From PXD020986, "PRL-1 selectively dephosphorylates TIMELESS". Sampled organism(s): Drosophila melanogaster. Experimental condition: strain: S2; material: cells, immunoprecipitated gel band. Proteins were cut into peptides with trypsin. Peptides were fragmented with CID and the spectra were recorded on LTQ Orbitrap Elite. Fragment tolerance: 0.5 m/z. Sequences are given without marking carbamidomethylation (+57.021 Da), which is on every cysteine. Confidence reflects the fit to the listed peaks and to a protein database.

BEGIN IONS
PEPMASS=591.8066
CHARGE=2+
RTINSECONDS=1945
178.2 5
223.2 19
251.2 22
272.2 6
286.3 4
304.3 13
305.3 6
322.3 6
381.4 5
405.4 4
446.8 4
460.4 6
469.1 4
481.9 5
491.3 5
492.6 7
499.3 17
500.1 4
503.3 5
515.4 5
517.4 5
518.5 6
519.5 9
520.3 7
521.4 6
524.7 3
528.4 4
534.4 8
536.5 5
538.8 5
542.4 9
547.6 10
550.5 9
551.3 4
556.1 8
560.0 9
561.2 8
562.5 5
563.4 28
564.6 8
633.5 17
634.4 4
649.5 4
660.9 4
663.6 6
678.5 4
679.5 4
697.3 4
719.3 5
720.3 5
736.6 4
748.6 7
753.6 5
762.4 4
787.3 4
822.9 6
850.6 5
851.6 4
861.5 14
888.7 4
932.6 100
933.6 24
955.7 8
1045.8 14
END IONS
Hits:
- HIAIDVETER: near certain, 99%
Modifications: none | Molecular formula: C50H83N15O18 | Calculated monoisotopic mass: 1181.6041 Da | Precursor error: -4.6 ppm | Backbone bonds with an ion: 7 of 9 | From protein: Kismet, isoform C (kis, B7Z002) | Position in protein: 4143-4152
Matched peaks:
405.4  y3+
534.4  y4+
633.5  y5+
748.6  y6+
861.5  y7+
932.6  y8+
1045.8  y9+
251.2  b2+
322.3  b3+
550.5  b5+
649.5  b6+
286.3  y2-H2O+
517.4  y4-NH3+
223.2  a2+
304.3  y2+ or b3-H2O+
551.3  b5+ iso1
634.4  y5+ iso1
933.6  y8+ iso1